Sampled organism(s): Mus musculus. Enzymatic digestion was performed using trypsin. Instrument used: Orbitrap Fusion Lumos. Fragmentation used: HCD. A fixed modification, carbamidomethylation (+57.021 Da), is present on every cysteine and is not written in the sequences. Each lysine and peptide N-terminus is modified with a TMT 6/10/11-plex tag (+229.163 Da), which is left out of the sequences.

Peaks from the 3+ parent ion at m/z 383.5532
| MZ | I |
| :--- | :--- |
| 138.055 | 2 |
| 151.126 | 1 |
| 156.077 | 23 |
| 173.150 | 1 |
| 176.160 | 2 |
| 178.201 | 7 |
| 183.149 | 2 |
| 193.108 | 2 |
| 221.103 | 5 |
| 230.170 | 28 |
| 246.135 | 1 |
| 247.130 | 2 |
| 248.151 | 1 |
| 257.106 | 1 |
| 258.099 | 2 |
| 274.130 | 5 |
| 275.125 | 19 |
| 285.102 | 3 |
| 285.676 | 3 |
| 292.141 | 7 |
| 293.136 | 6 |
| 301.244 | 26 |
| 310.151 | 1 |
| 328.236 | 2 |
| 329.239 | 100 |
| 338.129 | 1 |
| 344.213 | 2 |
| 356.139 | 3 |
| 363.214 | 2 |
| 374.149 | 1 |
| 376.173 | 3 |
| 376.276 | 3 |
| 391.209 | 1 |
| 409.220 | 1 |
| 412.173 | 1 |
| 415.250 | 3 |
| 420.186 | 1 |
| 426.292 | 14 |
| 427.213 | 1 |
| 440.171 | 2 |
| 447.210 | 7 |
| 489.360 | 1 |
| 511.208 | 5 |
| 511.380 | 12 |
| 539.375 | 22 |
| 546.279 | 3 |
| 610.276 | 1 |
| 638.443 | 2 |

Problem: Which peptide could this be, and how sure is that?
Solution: VPLVAM[Oxidation]HH
P(correct): 99%

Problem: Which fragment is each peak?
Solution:
156.08  y1
293.14  y2
440.17  y3
511.21  y4
610.28  y5
329.24  b1
426.29  b2
539.38  b3
638.44  b4
275.13  y2-H2O
376.17  y3-CH4SO
447.21  y4-CH4SO
546.28  y5-CH4SO
301.24  a1
511.38  a3
257.11  int M[Oxidation]H-CO
285.10  int M[Oxidation]H
356.14  int AM[Oxidation]H
230.17  cleaved tag

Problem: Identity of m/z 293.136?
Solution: At m/z 293.136: y2, corresponding to the last 2 residues (HH), charge 1+.